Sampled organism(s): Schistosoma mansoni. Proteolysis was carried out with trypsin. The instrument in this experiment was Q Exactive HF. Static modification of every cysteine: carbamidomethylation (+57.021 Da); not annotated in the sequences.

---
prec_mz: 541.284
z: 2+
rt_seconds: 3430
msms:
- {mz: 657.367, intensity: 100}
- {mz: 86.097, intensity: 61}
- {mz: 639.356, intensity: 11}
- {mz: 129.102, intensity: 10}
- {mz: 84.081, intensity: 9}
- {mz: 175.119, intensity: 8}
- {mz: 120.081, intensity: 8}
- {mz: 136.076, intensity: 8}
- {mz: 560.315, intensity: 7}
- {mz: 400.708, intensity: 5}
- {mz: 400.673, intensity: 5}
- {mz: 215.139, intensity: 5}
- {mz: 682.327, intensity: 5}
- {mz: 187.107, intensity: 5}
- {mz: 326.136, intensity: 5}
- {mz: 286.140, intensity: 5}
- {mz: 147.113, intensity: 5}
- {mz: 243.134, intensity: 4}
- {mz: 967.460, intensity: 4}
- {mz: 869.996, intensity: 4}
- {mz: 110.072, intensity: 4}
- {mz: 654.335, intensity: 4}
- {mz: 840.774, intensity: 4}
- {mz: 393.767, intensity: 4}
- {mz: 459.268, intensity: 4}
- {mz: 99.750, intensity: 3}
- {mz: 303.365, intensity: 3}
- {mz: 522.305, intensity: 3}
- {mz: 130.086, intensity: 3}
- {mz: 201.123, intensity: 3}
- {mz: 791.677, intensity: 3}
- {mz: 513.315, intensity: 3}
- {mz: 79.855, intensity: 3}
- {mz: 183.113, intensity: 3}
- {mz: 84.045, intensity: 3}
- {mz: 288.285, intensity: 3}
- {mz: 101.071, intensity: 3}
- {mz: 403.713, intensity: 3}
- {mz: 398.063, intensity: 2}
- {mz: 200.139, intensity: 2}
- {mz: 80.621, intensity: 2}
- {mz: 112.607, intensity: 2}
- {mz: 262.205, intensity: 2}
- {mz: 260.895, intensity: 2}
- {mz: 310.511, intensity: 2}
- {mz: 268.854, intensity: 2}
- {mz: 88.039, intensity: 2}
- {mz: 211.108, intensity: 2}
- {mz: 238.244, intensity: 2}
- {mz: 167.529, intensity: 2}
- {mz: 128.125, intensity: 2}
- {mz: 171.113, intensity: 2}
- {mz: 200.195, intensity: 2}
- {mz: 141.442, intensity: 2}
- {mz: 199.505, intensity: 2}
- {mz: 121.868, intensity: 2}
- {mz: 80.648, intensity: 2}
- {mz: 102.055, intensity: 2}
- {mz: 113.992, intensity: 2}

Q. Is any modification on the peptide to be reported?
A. Yes, the peptide bears cyclisation to pyroglutamate on the N-terminus.

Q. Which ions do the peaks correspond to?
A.
175.119: y(1)
459.268: y(4)
560.315: y(5)
657.367: y(6)
211.108: b(2)
326.136: b(3)
639.356: y(6)-H2O
84.045: a(1)
183.113: a(2)
215.139: TL internal
86.097: immonium L/I
88.039: immonium D
101.071: immonium Q

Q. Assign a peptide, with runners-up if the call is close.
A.
  [Gln->pyro-Glu]-QVDVPTLNGR | 0.98

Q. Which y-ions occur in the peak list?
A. y1, y4, y5 and y6.

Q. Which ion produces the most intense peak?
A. The peak at m/z 657.367 comes from y(6), that is, the last 6 residues (PTLNGR), charge 1+.

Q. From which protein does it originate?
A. F-ATPase delta subunit (C4QJA1), residues 47 to 56.

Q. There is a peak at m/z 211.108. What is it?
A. Ion b(2) is the peak at m/z 211.108: the first 2 residues (QV), charge 1+.